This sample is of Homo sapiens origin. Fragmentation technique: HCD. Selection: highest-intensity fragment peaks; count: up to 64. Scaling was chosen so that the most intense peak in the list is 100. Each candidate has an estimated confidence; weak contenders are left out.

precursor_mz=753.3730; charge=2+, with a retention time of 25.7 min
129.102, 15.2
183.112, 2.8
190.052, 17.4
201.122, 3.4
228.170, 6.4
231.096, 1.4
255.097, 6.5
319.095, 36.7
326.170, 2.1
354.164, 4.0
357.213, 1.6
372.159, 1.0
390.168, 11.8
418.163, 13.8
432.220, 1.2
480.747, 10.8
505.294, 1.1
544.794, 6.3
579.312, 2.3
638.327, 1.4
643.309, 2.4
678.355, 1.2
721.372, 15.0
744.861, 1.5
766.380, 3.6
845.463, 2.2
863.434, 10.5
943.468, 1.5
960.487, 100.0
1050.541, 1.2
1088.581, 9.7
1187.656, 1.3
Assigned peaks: 231.096 y2, 766.380 y7, 863.434 y8, 432.220 y8 2+, 960.487 y9, 480.747 y9 2+, 1088.581 y10, 544.794 y10 2+, 1187.656 y11, 190.052 b1, 319.095 b2, 418.163 b3, 643.309 b5, 1050.541 b9, 638.327 b11 2+, 943.468 y9-NH3, 255.097 b2-CH4SO, 354.164 b3-CH4SO, 579.312 b5-CH4SO, 390.168 a3, 721.372 precursor-CH4SO 2+, 744.861 precursor-NH3 2+, 228.170 int VK, 357.213 int EVK
Sequences that fit:
  (+42.01)-M(+15.99)EVKPPPGRPQPD (99%)
Chemical formula: C65H104N18O21S; Calculated mass: 1504.7344 Da; Precursor error: -2.0 ppm; Cleavages seen: 8 of 12; Source protein: Heterogeneous nuclear ribonucleoprotein A3 (HNRNPA3, P51991); Organism: Homo sapiens; Precursor neutral mass: 1504.731 Da